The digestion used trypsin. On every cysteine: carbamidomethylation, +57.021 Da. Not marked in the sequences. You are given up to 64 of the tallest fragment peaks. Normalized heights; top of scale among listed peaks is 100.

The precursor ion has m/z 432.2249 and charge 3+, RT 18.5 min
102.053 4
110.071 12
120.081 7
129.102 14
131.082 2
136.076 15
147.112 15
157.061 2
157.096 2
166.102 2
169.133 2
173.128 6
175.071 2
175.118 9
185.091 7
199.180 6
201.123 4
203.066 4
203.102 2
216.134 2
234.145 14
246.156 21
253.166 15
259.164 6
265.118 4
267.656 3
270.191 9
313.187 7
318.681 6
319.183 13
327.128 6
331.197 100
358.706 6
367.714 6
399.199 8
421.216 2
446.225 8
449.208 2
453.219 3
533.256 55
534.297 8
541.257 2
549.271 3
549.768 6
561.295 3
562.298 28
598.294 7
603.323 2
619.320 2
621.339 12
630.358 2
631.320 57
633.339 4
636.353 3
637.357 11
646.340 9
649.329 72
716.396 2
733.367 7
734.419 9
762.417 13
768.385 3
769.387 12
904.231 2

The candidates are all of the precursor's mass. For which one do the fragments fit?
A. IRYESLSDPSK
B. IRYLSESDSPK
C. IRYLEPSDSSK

IRYESLSDPSK, candidate A.

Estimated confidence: 99%
Peaks accounted for: 129.102 [y1-18] | 136.076 [Imm-Y] | 147.112 [y1] | 157.096 [y3-18^2] | 166.102 [y3^2] | 173.128 [internal SL-28] | 175.071 [internal SD-28] | 185.091 [internal PS] | 201.123 [internal SL] | 203.066 [internal SD] | 216.134 [y2-18] | 234.145 [y2] | 253.166 [b2-17] | 270.191 [b2] | 313.187 [y3-18] | 331.197 [y3] | 446.225 [y4] | 533.256 [y5] | 562.298 [b4] | 621.339 [a5] | 631.320 [b5-18] | 646.340 [y6] | 649.329 [b5] | 733.367 [y7] | 734.419 [a6] | 762.417 [b6]